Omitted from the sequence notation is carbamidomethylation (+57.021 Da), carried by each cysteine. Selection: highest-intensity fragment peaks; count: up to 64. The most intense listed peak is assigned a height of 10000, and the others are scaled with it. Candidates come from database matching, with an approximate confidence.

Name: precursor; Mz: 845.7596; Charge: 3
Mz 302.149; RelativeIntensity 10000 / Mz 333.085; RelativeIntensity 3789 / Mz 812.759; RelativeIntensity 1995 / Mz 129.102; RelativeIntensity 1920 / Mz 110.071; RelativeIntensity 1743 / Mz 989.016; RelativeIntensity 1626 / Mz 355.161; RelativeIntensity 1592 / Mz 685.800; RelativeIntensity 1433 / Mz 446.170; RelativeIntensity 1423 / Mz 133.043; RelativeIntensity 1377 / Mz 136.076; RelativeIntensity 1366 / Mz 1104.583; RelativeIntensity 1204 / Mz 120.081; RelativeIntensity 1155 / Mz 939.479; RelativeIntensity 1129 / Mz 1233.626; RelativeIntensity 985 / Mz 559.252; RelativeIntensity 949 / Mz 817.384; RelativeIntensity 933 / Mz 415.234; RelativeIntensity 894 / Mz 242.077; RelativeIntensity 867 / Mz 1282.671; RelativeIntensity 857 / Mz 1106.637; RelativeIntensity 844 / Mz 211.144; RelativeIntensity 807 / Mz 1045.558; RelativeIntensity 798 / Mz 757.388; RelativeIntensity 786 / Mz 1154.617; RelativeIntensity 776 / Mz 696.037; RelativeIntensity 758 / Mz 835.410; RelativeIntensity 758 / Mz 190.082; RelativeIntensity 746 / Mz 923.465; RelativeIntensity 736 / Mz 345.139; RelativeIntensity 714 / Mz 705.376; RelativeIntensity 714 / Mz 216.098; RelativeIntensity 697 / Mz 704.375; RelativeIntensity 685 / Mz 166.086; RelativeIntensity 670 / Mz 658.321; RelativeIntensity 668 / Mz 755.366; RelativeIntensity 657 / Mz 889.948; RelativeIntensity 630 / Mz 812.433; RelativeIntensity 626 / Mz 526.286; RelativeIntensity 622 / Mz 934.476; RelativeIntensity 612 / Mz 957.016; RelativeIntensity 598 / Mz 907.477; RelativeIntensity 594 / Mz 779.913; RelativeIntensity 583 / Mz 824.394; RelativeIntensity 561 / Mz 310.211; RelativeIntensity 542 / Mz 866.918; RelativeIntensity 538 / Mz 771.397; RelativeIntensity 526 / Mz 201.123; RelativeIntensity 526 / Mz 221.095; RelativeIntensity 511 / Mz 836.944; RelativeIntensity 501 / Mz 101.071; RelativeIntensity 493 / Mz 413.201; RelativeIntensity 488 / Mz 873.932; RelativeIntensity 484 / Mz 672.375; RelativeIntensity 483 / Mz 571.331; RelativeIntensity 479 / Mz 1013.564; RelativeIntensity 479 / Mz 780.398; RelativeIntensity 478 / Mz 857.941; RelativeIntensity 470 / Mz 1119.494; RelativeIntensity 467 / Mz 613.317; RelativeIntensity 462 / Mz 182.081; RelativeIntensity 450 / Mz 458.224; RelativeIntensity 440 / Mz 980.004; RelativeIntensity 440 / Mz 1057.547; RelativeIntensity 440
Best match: DGCILVVAANDGPM(ox)PQTREHLLL
P(correct): 90%
Formula: C108H179N31O35S2; Calculated monoisotopic mass: 2534.2621 Da; Backbone bonds with an ion: 7 of 22; Neutral mass: 2534.257 Da
Explained peaks:
Mz 302.149; RelativeIntensity 10000; id unassigned / Mz 333.085; RelativeIntensity 3789; id b3 / Mz 812.759; RelativeIntensity 1995; id unassigned / Mz 129.102; RelativeIntensity 1920; id unassigned / Mz 110.071; RelativeIntensity 1743; id immonium H / Mz 989.016; RelativeIntensity 1626; id y18(2+) / Mz 355.161; RelativeIntensity 1592; id unassigned / Mz 685.800; RelativeIntensity 1433; id unassigned / Mz 446.170; RelativeIntensity 1423; id b4 / Mz 133.043; RelativeIntensity 1377; id immonium C(cam) / Mz 136.076; RelativeIntensity 1366; id unassigned / Mz 1104.583; RelativeIntensity 1204; id unassigned / Mz 120.081; RelativeIntensity 1155; id unassigned / Mz 939.479; RelativeIntensity 1129; id y17(2+) / Mz 1233.626; RelativeIntensity 985; id unassigned / Mz 559.252; RelativeIntensity 949; id b5 / Mz 817.384; RelativeIntensity 933; id unassigned / Mz 415.234; RelativeIntensity 894; id unassigned / Mz 242.077; RelativeIntensity 867; id unassigned / Mz 1282.671; RelativeIntensity 857; id unassigned / Mz 1106.637; RelativeIntensity 844; id y9 / Mz 211.144; RelativeIntensity 807; id unassigned / Mz 1045.558; RelativeIntensity 798; id y19(2+) / Mz 757.388; RelativeIntensity 786; id b7 / Mz 1154.617; RelativeIntensity 776; id unassigned / Mz 696.037; RelativeIntensity 758; id unassigned / Mz 835.410; RelativeIntensity 758; id unassigned / Mz 190.082; RelativeIntensity 746; id unassigned / Mz 923.465; RelativeIntensity 736; id unassigned / Mz 345.139; RelativeIntensity 714; id unassigned / Mz 705.376; RelativeIntensity 714; id unassigned / Mz 216.098; RelativeIntensity 697; id unassigned / Mz 704.375; RelativeIntensity 685; id y12(2+) / Mz 166.086; RelativeIntensity 670; id unassigned / Mz 658.321; RelativeIntensity 668; id b6 / Mz 755.366; RelativeIntensity 657; id unassigned / Mz 889.948; RelativeIntensity 630; id y16(2+) / Mz 812.433; RelativeIntensity 626; id unassigned / Mz 526.286; RelativeIntensity 622; id unassigned / Mz 934.476; RelativeIntensity 612; id unassigned / Mz 957.016; RelativeIntensity 598; id y18-CH4SO(2+) / Mz 907.477; RelativeIntensity 594; id y17-CH4SO(2+) / Mz 779.913; RelativeIntensity 583; id unassigned / Mz 824.394; RelativeIntensity 561; id unassigned / Mz 310.211; RelativeIntensity 542; id unassigned / Mz 866.918; RelativeIntensity 538; id unassigned / Mz 771.397; RelativeIntensity 526; id unassigned / Mz 201.123; RelativeIntensity 526; id unassigned / Mz 221.095; RelativeIntensity 511; id unassigned / Mz 836.944; RelativeIntensity 501; id unassigned / Mz 101.071; RelativeIntensity 493; id immonium Q / Mz 413.201; RelativeIntensity 488; id unassigned / Mz 873.932; RelativeIntensity 484; id unassigned / Mz 672.375; RelativeIntensity 483; id y12-CH4SO(2+) / Mz 571.331; RelativeIntensity 479; id unassigned / Mz 1013.564; RelativeIntensity 479; id unassigned / Mz 780.398; RelativeIntensity 478; id unassigned / Mz 857.941; RelativeIntensity 470; id y16-CH4SO(2+) / Mz 1119.494; RelativeIntensity 467; id unassigned / Mz 613.317; RelativeIntensity 462; id unassigned / Mz 182.081; RelativeIntensity 450; id unassigned / Mz 458.224; RelativeIntensity 440; id unassigned / Mz 980.004; RelativeIntensity 440; id y18-H2O(2+) / Mz 1057.547; RelativeIntensity 440; id unassigned

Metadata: Species sampled: Homo sapiens. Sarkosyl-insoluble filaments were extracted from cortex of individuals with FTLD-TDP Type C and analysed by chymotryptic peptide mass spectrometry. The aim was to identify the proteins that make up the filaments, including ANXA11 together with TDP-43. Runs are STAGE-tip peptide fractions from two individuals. Recorded for this sample: material: prefrontal cortex, sarkosyl-insoluble filament extract; clinical group: FTLD-TDP type C; extract: sarkosyl-insoluble, chymotrypsin digest; fraction: 4. The digest was prepared with chymotrypsin. These are HCD spectra acquired on Q Exactive Plus.